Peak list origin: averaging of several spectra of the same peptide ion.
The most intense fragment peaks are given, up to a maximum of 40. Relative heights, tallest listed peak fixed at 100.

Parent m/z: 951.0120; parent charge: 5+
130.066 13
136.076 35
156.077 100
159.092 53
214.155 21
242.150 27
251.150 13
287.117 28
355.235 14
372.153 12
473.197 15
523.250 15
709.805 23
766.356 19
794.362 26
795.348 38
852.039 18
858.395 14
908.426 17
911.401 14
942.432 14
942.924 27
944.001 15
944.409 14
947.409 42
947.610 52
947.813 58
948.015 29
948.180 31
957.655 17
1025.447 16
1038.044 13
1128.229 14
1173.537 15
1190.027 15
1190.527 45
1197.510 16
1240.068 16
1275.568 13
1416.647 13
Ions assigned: y1 156.077 | y2 287.117 | y3 473.197 | y9 1197.510 | b2 242.150 | b7-18 794.362 | b7-17 795.348 | b8-17 908.426 | b9-17^2 523.250 | b14-17^2 709.805 | b15-17^2 766.356 | a2 214.155 | parent-18^5 947.409 | parent-17^5 947.610 | internal-IH 251.150 | imm. Y 136.076 | imm. W 159.092 | parent-17^5 iso1 947.813 | parent-17^5 iso2 948.015
Proposed peptide: QLGNHFDIHGGGSDLMFPHHEN[Deamidated]EIAQSTC[Carbamidomethyl]AHDGQYVNYWMH [35%]; or QLGN[Deamidated]HFDIHGGGSDLMFPHHENEIAQSTC[Carbamidomethyl]AHDGQYVNYWMH [20%]
The fragments leave the site open.

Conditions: The origin of the sample is Escherichia coli. Fragmentation type: HCD.